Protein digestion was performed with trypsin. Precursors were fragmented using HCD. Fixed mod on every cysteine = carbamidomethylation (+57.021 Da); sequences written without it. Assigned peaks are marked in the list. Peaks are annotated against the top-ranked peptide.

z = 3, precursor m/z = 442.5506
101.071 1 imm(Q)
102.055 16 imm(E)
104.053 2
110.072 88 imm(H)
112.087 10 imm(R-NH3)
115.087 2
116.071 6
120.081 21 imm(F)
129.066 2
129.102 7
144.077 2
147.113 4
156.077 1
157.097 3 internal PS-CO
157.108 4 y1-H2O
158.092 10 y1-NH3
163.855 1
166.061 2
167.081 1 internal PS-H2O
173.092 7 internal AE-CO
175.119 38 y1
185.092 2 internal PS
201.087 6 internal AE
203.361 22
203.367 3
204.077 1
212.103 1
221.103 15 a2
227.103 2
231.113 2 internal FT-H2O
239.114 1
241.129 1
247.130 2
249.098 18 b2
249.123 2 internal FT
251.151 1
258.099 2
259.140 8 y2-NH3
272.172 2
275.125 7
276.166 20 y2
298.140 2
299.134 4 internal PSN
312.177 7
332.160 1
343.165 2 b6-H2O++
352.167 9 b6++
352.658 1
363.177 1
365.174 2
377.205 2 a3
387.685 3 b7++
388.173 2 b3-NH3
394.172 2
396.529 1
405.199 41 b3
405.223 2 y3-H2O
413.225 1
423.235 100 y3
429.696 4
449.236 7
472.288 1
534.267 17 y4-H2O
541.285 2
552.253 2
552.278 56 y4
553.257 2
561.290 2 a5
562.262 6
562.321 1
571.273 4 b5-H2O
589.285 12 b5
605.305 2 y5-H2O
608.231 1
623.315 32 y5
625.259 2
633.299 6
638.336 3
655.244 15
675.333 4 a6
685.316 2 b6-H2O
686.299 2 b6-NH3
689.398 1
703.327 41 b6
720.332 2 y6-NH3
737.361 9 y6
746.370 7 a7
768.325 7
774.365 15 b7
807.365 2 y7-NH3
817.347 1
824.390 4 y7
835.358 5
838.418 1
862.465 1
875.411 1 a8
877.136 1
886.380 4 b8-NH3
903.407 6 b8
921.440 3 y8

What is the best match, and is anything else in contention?
[-17.0265]-QHRPSNAEFTR
Reliability: 99%

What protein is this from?
Protein SLX4IP (SLX4IP, Q5VYV7), residues 62 to 72.

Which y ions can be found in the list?
y1, y2, y3, y4, y5, y6, y7 and y8.